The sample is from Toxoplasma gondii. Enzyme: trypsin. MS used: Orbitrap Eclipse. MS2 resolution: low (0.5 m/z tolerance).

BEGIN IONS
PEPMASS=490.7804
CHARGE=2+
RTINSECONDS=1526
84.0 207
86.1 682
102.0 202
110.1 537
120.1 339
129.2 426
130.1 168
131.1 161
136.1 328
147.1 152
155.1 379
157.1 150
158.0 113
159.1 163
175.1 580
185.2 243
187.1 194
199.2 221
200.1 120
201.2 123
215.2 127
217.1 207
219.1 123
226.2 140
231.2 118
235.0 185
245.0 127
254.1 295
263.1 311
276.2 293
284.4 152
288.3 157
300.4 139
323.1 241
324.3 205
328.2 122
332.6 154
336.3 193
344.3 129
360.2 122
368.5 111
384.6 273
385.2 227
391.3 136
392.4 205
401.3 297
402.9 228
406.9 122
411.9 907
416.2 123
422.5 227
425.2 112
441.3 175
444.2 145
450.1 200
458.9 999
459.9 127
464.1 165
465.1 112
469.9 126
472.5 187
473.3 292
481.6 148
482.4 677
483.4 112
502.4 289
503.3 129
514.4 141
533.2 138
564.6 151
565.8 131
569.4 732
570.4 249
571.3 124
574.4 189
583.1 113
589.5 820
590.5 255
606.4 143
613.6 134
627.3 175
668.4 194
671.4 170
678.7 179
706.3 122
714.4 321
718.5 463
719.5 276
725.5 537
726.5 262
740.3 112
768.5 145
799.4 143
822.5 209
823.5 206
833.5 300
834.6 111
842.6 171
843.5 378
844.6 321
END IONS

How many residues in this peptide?
It has 10 residues.

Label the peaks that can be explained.
86.1 imm. L/I; 157.1 y_1-H2O; 159.1 b_2; 175.1 y_1; 288.3 y_2; 385.2 y_3; 411.9 y_8²⁺; 569.4 y_5; 570.4 y_5 iso1; 668.4 y_6; 725.5 y_7; 726.5 y_7 iso1; 822.5 y_8

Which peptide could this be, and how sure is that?
ASPGVSPPLR
Posterior probability: 0.99
Close rivals: n/a

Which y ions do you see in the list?
y1, y2, y3, y5, y6, y7 and y8.

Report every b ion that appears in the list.
b2.

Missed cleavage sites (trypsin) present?
No site was missed.